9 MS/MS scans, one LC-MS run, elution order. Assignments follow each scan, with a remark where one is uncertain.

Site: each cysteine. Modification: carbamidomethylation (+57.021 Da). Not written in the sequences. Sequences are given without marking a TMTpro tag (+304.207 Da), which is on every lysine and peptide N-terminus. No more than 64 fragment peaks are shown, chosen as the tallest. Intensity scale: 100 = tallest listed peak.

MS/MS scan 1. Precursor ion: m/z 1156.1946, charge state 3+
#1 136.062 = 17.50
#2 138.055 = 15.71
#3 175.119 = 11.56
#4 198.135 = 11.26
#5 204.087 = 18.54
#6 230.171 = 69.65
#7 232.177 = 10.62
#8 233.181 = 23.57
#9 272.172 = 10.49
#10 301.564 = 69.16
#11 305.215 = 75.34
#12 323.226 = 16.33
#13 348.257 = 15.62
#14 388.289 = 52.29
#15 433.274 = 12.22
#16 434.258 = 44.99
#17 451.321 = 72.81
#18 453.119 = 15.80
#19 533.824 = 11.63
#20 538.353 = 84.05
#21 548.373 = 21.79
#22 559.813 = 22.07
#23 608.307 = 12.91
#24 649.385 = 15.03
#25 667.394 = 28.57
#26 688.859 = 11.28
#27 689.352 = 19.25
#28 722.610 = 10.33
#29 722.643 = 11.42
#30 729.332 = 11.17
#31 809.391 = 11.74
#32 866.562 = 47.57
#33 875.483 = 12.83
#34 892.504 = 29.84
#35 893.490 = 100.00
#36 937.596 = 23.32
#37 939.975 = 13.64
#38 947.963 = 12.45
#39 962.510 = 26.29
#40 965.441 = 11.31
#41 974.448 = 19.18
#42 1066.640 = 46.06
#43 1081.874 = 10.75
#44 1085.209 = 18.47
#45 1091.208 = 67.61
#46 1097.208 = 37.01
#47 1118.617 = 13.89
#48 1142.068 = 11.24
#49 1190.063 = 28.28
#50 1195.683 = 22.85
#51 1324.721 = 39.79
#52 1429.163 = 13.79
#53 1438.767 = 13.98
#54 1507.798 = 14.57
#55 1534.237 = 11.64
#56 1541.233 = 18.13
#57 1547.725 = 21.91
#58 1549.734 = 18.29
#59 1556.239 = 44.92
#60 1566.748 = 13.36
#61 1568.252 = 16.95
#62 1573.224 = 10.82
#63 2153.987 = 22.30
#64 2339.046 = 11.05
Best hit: EKAEEEGGS[+79.9663]EEEGSDRS[+79.9663]PQESK (medium, 80%) or EKAEEEGGS[+79.9663]EEEGS[+79.9663]DRSPQESK (very low, 15%)
The doubt is over which residue is modified.
Fragment assignments (best match):
* 305.215 = intact tag
* 434.258 = b1
* 451.321 = y1
* 533.824 = b4++
* 538.353 = y2
* 608.307 = y7++
* 649.385 = y3-H2O
* 667.394 = y3
* 688.859 = y10-H3PO4++
* 729.332 = y10-NH3++
* 866.562 = b2
* 875.483 = y5-NH3
* 892.504 = y5
* 937.596 = b3
* 947.963 = b12-H3PO4++
* 1066.640 = b4
* 1195.683 = b5
* 1324.721 = b6
* 1438.767 = b8
* 1507.798 = b9-H3PO4
* 2153.987 = b15-H3PO4

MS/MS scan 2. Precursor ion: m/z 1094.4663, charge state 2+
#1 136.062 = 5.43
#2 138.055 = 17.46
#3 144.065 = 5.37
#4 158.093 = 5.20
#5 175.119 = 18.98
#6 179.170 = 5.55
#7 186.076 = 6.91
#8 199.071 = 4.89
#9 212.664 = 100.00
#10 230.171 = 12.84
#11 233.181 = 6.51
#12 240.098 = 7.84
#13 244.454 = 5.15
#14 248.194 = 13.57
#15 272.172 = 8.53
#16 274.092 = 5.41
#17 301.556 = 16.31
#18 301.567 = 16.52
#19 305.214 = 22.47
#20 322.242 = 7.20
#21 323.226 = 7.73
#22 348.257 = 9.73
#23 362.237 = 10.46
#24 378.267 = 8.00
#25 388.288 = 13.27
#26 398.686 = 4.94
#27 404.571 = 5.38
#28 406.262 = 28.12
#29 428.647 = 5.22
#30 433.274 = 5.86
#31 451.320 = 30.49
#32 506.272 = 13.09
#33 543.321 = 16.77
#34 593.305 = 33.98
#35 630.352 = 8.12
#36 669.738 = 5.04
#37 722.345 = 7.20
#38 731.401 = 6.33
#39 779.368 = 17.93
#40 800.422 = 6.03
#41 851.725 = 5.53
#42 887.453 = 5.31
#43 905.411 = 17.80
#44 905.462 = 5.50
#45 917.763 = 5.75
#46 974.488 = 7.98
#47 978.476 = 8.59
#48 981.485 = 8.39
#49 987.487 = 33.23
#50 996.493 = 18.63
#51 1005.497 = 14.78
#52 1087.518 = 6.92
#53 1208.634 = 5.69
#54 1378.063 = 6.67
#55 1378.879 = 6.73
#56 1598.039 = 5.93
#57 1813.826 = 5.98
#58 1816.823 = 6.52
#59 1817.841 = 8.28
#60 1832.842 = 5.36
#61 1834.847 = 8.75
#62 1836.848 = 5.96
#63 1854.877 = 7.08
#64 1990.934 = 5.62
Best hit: THSTSSS[+79.9663]IGS[+79.9663]GESPFSR (medium, 70%) or THSTS[+79.9663]SSIGS[+79.9663]GESPFSR (very low, 15%) or THSTSS[+79.9663]SIGS[+79.9663]GESPFSR (very low, 10%)
The doubt is over which residue is modified.
Fragment assignments (best match):
* 158.093 = y1-NH3
* 175.119 = y1
* 305.214 = intact tag
* 378.267 = a1
* 406.262 = b1
* 506.272 = y4
* 543.321 = b2
* 593.305 = y5
* 630.352 = b3
* 722.345 = y6
* 731.401 = b4
* 779.368 = y7
* 800.422 = b5-H2O
* 887.453 = b6-H2O
* 905.411 = y9-H3PO4
* 905.462 = b6
* 974.488 = b7-H3PO4

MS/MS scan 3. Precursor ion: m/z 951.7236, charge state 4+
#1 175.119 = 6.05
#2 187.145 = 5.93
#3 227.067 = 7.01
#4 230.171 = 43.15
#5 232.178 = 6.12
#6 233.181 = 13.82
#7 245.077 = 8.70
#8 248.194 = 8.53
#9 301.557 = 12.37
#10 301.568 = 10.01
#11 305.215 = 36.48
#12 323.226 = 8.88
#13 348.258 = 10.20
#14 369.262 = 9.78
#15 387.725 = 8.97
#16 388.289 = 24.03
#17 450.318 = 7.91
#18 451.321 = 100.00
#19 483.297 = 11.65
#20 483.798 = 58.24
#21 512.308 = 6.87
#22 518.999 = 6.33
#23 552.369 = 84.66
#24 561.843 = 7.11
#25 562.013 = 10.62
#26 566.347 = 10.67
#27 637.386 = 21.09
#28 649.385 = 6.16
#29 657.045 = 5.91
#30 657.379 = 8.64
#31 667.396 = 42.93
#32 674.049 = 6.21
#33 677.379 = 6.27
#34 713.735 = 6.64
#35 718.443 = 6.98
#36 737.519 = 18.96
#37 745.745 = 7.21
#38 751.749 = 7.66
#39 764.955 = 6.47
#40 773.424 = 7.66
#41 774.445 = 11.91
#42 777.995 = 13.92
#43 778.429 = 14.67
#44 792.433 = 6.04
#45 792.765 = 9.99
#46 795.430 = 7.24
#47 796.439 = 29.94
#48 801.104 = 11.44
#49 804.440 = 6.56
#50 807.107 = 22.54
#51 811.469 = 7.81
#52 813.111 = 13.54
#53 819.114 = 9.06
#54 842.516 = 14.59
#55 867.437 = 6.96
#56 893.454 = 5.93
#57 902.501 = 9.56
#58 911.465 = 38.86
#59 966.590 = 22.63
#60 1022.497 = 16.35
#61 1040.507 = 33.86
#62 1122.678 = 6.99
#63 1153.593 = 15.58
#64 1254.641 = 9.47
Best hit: KNDGVKESS[+79.9663]ES[+79.9663]TNTTIEDEDTK (very low, 15%) or KNDGVKES[+79.9663]S[+79.9663]ESTNTTIEDEDTK (very low, 15%) or KNDGVKES[+79.9663]SES[+79.9663]TNTTIEDEDTK (very low, 15%) or KNDGVKESSES[+79.9663]T[+79.9663]NTTIEDEDTK (very low, 10%)
The doubt is over which residue is modified.
Fragment assignments (best match):
* 227.067 = internal ED-H2O
* 245.077 = internal ED
* 305.215 = intact tag
* 369.262 = b1++
* 451.321 = y1
* 483.798 = b3++
* 512.308 = b4++
* 518.999 = b6+++
* 552.369 = y2
* 561.843 = b5++
* 562.013 = b7+++
* 649.385 = y3-H2O
* 667.396 = y3
* 718.443 = internal GVKE
* 737.519 = b1
* 777.995 = b6++
* 778.429 = y4-H2O
* 796.439 = y4
* 842.516 = b7++
* 893.454 = y5-H2O
* 911.465 = y5
* 966.590 = b3
* 1022.497 = y6-H2O
* 1040.507 = y6
* 1122.678 = b5
* 1153.593 = y7
* 1254.641 = y8

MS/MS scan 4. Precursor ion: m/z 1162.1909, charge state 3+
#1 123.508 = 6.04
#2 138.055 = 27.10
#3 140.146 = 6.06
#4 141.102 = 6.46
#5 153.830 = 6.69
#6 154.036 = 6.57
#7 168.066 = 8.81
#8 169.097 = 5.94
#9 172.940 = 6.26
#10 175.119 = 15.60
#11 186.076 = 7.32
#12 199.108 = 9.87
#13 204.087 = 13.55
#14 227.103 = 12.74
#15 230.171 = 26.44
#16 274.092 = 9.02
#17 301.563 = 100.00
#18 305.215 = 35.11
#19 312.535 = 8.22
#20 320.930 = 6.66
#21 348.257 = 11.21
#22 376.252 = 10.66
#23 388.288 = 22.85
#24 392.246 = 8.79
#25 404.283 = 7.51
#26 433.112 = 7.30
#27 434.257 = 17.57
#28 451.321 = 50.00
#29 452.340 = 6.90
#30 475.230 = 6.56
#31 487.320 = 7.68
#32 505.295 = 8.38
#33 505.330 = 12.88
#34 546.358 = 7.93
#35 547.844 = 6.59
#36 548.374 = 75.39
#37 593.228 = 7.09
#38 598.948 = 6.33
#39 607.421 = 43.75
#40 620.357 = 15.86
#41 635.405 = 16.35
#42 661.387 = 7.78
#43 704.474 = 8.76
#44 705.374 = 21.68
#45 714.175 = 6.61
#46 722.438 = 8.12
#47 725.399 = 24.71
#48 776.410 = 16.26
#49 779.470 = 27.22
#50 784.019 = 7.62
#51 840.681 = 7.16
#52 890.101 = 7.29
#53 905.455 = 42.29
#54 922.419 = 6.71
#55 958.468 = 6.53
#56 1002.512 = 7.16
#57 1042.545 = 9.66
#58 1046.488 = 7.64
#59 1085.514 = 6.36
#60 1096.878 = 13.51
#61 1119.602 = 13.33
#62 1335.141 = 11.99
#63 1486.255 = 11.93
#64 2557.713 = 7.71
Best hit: EAAEAEPAEPSSPAAEAEGASAS[+79.9663]S[+79.9663]TSSPK (very low, 20%) or EAAEAEPAEPSSPAAEAEGASASS[+79.9663]T[+79.9663]SSPK (very low, 10%) or EAAEAEPAEPSSPAAEAEGASAS[+79.9663]ST[+79.9663]SSPK (very low, 10%) or EAAEAEPAEPSSPAAEAEGAS[+79.9663]ASS[+79.9663]TSSPK (very low, 10%)
The doubt is over which residue is modified.
Fragment assignments (best match):
* 305.215 = intact tag
* 434.257 = b1
* 451.321 = y1
* 505.295 = b2
* 548.374 = y2
* 635.405 = y3
* 705.374 = b4
* 722.438 = y4
* 776.410 = b5
* 905.455 = b6
* 1002.512 = b7

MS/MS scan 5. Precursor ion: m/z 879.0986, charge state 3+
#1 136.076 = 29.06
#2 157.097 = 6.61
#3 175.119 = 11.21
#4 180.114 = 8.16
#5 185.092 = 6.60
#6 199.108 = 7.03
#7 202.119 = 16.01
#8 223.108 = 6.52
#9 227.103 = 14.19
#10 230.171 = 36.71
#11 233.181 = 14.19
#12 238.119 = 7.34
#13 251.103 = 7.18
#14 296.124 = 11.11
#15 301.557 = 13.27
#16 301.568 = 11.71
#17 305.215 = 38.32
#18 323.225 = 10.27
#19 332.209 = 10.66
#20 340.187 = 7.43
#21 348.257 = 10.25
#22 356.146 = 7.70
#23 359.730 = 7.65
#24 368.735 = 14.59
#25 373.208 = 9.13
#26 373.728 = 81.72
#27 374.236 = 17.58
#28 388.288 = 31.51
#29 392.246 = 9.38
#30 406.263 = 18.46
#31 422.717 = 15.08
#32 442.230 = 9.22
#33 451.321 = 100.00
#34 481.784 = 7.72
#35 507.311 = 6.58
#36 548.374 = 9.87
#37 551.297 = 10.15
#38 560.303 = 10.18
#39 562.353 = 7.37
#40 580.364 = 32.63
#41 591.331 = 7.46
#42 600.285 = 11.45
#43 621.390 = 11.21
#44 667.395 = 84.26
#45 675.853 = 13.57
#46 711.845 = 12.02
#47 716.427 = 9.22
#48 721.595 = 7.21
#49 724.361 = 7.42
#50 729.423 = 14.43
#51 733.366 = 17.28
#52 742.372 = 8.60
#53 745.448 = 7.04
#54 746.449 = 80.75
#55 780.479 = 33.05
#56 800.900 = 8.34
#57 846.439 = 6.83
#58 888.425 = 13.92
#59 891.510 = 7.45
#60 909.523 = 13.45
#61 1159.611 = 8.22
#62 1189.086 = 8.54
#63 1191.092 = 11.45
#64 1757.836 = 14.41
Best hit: TTRT[+79.9663]PEEGGYSYEISEK (high, 99%)
Fragment assignments:
* 136.076 = immonium Y
* 199.108 = internal PE-CO
* 223.108 = internal YS-CO
* 227.103 = internal PE
* 251.103 = internal YS
* 305.215 = intact tag
* 332.209 = b3++
* 356.146 = internal PEE
* 373.728 = b4-H3PO4++
* 406.263 = b1
* 422.717 = b4++
* 451.321 = y1
* 507.311 = b2
* 551.297 = b7-H3PO4++
* 562.353 = y2-H2O
* 580.364 = y2
* 600.285 = b7++
* 667.395 = y3
* 733.366 = b11-H3PO4++
* 746.449 = b4-H3PO4
* 780.479 = y4
* 846.439 = precursor-H3PO4+++
* 891.510 = y5-H2O
* 909.523 = y5
* 1159.611 = y7
* 1757.836 = b13-H3PO4

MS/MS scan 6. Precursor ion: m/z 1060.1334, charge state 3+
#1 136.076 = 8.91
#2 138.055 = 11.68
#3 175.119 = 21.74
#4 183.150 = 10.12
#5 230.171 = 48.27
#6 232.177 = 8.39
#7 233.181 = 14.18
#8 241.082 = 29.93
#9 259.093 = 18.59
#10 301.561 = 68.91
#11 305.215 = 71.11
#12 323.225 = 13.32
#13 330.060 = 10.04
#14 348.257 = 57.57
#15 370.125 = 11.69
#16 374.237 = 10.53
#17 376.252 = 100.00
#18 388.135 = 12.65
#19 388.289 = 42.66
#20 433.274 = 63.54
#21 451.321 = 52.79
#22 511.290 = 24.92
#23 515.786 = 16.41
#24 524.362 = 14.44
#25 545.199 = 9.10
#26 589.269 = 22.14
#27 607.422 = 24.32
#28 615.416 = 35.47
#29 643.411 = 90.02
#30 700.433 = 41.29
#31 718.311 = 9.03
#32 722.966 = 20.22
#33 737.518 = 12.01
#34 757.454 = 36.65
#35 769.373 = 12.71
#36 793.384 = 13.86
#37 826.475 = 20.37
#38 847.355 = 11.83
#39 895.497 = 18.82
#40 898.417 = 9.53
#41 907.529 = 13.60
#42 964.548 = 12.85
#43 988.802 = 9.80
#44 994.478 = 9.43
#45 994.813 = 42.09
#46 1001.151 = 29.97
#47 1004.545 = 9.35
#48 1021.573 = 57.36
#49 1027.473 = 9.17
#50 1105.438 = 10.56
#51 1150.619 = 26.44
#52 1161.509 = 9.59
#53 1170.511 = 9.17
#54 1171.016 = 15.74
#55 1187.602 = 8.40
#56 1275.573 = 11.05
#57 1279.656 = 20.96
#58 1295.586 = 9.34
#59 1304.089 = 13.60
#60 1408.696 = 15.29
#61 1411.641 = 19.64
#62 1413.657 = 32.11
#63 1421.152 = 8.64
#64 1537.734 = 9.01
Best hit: AGPLGGS[+79.9663]S[+79.9663]YEEEEEEEGGGGGERK (low, 45%) or AGPLGGS[+79.9663]SY[+79.9663]EEEEEEEGGGGGERK (very low, 25%) or AGPLGGSS[+79.9663]Y[+79.9663]EEEEEEEGGGGGERK (very low, 25%)
The doubt is over which residue is modified.
Fragment assignments (best match):
* 136.076 = immonium Y
* 241.082 = internal EE-H2O
* 259.093 = internal EE
* 305.215 = intact tag
* 348.257 = a1
* 370.125 = internal EEE-H2O
* 376.252 = b1
* 388.135 = internal EEE
* 433.274 = b2
* 451.321 = y1
* 511.290 = y8++
* 607.422 = y2
* 615.416 = a4
* 643.411 = b4
* 700.433 = b5
* 757.454 = b6
* 769.373 = y12++
* 826.475 = b7-H3PO4
* 898.417 = y14++
* 907.529 = y6
* 964.548 = y7
* 1004.545 = y8-NH3
* 1021.573 = y8
* 1027.473 = precursor-H3PO4+++
* 1150.619 = y9
* 1279.656 = y10
* 1408.696 = y11
* 1537.734 = y12

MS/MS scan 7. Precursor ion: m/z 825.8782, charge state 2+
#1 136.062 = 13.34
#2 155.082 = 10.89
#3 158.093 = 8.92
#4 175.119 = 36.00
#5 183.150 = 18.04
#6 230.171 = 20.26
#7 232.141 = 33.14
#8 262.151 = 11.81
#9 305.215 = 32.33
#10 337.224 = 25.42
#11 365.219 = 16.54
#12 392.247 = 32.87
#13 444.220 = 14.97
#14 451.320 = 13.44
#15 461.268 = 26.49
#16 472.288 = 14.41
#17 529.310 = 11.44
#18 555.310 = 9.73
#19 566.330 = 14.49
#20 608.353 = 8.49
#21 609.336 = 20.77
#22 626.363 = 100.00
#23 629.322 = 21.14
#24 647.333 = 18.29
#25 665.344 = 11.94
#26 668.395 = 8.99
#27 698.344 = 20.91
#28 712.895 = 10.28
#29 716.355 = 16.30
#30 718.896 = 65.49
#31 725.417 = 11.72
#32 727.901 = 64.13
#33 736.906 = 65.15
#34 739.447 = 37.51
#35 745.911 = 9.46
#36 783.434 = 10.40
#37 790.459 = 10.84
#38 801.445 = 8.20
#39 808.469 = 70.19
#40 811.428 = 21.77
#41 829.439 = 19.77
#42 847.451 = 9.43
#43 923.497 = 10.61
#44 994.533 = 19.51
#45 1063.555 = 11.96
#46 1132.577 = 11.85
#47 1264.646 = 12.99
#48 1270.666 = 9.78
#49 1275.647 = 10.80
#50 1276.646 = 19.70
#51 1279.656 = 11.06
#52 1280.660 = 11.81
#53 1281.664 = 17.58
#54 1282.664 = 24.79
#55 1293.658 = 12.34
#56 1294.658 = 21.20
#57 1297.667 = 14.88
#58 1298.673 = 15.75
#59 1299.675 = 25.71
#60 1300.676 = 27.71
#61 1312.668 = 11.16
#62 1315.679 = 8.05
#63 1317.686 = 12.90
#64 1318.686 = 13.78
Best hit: SS[+79.9663]ADS[+79.9663]LPGPISR (high, 98%)
Fragment assignments:
* 158.093 = y1-NH3
* 175.119 = y1
* 262.151 = y2
* 305.215 = intact tag
* 365.219 = internal LPGP
* 392.247 = b1
* 461.268 = b2-H3PO4
* 472.288 = y4
* 529.310 = y5
* 608.353 = y6-H2O
* 609.336 = y6-NH3
* 626.363 = y6
* 647.333 = b4-H3PO4
* 739.447 = y7
* 808.469 = y8-H3PO4
* 923.497 = y9-H3PO4
* 994.533 = y10-H3PO4

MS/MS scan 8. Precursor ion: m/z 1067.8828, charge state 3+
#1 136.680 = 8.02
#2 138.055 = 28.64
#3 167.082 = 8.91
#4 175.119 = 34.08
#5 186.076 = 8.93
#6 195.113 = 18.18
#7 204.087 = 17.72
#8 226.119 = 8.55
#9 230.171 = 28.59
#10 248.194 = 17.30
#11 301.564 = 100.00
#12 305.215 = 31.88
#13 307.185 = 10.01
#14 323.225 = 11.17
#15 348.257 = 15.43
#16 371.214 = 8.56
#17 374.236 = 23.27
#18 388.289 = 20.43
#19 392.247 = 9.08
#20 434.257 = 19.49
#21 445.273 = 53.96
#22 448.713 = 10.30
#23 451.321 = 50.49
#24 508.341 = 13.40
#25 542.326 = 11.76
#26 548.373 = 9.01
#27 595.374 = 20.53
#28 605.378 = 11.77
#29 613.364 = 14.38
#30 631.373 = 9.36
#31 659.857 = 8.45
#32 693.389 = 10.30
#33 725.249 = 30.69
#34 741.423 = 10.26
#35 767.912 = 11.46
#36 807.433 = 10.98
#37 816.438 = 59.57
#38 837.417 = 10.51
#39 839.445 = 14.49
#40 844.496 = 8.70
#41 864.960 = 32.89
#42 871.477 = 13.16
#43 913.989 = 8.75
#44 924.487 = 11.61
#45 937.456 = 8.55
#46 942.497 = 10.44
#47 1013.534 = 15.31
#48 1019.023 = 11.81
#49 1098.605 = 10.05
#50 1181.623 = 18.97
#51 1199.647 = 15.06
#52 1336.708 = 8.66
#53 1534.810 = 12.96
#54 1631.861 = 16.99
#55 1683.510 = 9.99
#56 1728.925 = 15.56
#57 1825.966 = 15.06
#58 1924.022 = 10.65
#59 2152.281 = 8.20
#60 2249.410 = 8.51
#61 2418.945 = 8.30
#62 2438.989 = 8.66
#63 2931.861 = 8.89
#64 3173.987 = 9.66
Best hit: S[+79.9663]APAQGGSAPAPPPPPTHTVQHEGFLLR (high, 99%)
Fragment assignments:
* 175.119 = y1
* 305.215 = intact tag
* 445.273 = b2-H3PO4
* 542.326 = b3-H3PO4
* 605.378 = y5
* 613.364 = b4-H3PO4
* 659.857 = y11-H2O++
* 741.423 = b5-H3PO4
* 767.912 = y13++
* 807.433 = y14-H2O++
* 816.438 = y14++
* 864.960 = y15++
* 871.477 = y7
* 942.497 = b8-H3PO4
* 1013.534 = b9-H3PO4
* 1098.605 = y9
* 1181.623 = b11-H3PO4
* 1199.647 = y10
* 1336.708 = y11
* 1534.810 = y13
* 1631.861 = y14
* 1728.925 = y15
* 1825.966 = y16

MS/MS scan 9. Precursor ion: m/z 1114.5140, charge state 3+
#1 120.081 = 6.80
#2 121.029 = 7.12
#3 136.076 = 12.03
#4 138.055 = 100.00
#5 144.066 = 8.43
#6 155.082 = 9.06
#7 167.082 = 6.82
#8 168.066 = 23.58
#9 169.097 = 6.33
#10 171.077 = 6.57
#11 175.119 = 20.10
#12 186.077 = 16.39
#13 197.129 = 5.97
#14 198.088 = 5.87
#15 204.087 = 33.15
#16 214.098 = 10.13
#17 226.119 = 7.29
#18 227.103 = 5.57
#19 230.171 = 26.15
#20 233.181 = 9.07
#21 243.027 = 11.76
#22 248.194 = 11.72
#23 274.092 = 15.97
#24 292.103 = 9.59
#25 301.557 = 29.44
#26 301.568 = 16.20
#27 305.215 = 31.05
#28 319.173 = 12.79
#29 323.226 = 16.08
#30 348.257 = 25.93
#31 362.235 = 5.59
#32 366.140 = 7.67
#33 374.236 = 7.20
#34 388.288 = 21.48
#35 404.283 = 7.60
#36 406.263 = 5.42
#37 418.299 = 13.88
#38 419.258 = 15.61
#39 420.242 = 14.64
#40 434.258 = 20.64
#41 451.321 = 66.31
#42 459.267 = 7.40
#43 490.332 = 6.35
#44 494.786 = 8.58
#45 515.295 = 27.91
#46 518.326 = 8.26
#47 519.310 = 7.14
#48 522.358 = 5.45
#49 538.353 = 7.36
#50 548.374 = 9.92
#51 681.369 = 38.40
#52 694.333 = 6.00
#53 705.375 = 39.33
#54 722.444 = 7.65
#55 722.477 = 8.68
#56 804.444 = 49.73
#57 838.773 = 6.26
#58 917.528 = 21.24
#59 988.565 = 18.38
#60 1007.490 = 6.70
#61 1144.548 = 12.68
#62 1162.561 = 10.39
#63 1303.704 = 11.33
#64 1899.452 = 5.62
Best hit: EVGDVIALSDIS[+79.9663]PSGAADHSQEPS[+79.9663]PVGSR (low, 55%) or EVGDVIALSDISPS[+79.9663]GAADHSQEPS[+79.9663]PVGSR (very low, 25%) or EVGDVIALSDISPSGAADHS[+79.9663]QEPS[+79.9663]PVGSR (very low, 5%)
The doubt is over which residue is modified.
Fragment assignments (best match):
* 175.119 = y1
* 305.215 = intact tag
* 319.173 = y3
* 406.263 = a1
* 434.258 = b1
* 515.295 = y5
* 681.369 = y7-H3PO4
* 705.375 = b4
* 804.444 = b5
* 917.528 = b6
* 988.565 = b7
* 1144.548 = b20-H2O++
* 1162.561 = y11-H3PO4
* 1303.704 = b10

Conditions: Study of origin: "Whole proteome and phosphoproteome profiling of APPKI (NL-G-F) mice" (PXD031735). Source organism: Mus musculus. Sample conditions: material: brain. Proteolytic enzyme: trypsin. Instrument: Q Exactive HF (fragmentation by HCD).